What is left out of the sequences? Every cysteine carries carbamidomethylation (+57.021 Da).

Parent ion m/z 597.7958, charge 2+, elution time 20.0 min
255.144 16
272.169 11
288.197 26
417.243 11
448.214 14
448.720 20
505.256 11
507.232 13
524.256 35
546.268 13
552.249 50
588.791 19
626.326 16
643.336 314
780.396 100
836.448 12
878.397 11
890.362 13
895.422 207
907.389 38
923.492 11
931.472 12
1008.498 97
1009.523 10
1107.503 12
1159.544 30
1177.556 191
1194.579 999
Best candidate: WLDHPEELR (very strong)
Modifications: none
Calculated monoisotopic mass: 1193.5829 Da
Matched intensity: 82%
Backbone bonds with an ion: 6 of 8
Protein match: Catalase-peroxidase (katG, A0A9W4U6S2)
Precursor neutral mass: 1193.577 Da
Annotated peaks:
| m/z | ion |
|---|---|
| 417.243 | y3 |
| 448.214 | y7(2+) |
| 524.256 | a4 |
| 552.249 | b4 |
| 588.791 | prec-H2O(2+) |
| 643.336 | y5 |
| 780.396 | y6 |
| 878.397 | y7-NH3 |
| 895.422 | y7 |
| 907.389 | b7 |
| 1008.498 | y8 |
| 1194.579 | prec |

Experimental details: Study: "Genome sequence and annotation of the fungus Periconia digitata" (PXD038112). Sample: Periconia digitata. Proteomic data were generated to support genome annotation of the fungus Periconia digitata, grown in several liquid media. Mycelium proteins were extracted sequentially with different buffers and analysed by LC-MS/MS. Sample details: strain: Y3 (CNCM I-4278); material: mycelium. The peptides come from proteins digested with trypsin. The instrument in this experiment was timsTOF Pro.